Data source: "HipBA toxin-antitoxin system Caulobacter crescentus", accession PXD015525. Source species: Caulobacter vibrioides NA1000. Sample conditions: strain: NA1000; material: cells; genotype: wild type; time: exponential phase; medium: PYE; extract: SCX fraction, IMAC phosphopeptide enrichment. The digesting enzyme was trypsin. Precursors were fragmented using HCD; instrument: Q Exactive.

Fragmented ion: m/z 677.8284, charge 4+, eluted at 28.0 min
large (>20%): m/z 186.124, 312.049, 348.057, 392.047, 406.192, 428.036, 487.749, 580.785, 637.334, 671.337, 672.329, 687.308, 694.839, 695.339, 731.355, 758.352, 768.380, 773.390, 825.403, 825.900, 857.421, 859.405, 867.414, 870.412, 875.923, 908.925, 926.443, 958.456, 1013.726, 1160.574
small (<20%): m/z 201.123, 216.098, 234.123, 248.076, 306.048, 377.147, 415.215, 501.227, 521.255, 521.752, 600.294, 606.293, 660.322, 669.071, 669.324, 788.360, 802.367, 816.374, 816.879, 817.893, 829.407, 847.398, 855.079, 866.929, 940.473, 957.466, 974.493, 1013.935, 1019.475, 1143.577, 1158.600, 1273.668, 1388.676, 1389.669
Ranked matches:
1. VAGKDEAWTTNFDIWSRPLDGSDK (0.99)
Chemical formula: C120H178N32O40; Calculated mass: 2707.2878 Da; Precursor error: -1.2 ppm; Matched intensity: 68%; Backbone bonds with an ion: 13 of 23; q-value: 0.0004; Order not shown by the fragments: A2-E6, S16-R17, P18-D20, G21-K24
Annotated peaks: y15++ (875.923), y4 (406.192), y14++ 13C (825.900), b7 (671.337), y14++ (825.403), b8 (857.421), y13++ (768.380), y10++ (580.785), y11++ (637.334), y16++ (926.443), y12++ 13C (695.339), y12++ (694.839), y10 (1160.574), y7 (731.355), y23+++ (870.412), y9++ (487.749), b9 (958.456), int(GK) (186.124), y15-NH3++ (867.414), b15-NH3++ (859.405), int(TN) (216.098), y9 (974.493), y14-NH3++ (816.879), y12 13C (1389.669), b10-NH3++ (521.752), y17++ (1019.475), int(NFD) (377.147), y15-H2O++ (866.929), y11 (1273.668), y12 (1388.676), b6 (600.294), y9-NH3 (957.466), b10-H2O++ (521.255)